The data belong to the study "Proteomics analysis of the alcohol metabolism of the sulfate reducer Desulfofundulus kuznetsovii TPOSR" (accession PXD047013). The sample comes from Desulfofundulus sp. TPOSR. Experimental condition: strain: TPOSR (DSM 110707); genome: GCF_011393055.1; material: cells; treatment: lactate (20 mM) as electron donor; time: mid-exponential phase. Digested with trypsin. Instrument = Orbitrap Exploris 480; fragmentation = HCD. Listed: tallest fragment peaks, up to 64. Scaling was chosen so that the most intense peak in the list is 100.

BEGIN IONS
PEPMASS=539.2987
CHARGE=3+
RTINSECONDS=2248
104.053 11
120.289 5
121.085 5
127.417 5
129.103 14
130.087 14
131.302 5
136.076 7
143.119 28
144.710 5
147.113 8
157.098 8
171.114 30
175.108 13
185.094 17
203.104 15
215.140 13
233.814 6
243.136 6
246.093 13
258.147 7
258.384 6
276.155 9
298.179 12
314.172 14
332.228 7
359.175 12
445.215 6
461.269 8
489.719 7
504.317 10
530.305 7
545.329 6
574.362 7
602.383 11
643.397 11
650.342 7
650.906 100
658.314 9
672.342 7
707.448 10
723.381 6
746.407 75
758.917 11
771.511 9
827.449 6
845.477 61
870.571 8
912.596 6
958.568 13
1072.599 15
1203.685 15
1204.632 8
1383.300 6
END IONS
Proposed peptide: VAEIMNIVGDIEGKK - near certain, 99%
Modifications: none; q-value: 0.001; Protein match: Ribose-phosphate pyrophosphokinase (prs, A0A1M6CUL5); Measured neutral mass: 1614.874 Da; Cleavage: one end was not made by the enzyme; Order not shown by the fragments: E3-M5, G9-D10, G13-K14
Explained peaks: 147.113 [y1], 332.228 [y3], 461.269 [y4], 574.362 [y5], 746.407 [y7], 845.477 [y8], 958.568 [y9], 1072.599 [y10], 723.381 [y13^2], 758.917 [y14^2], 171.114 [b2], 658.314 [b6], 129.103 [y1-H2O], 130.087 [y1-NH3], 827.449 [y8-H2O], 650.342 [y12-NH3^2], 143.119 [a2], 157.098 [int(VG)], 215.140 [int(EI-CO)], 243.136 [int(EI)], 246.093 [int(MN)], 314.172 [int(AEI)], 359.175 [int(IMN)], 445.215 [int(AEIM)], 104.053 [imm. M]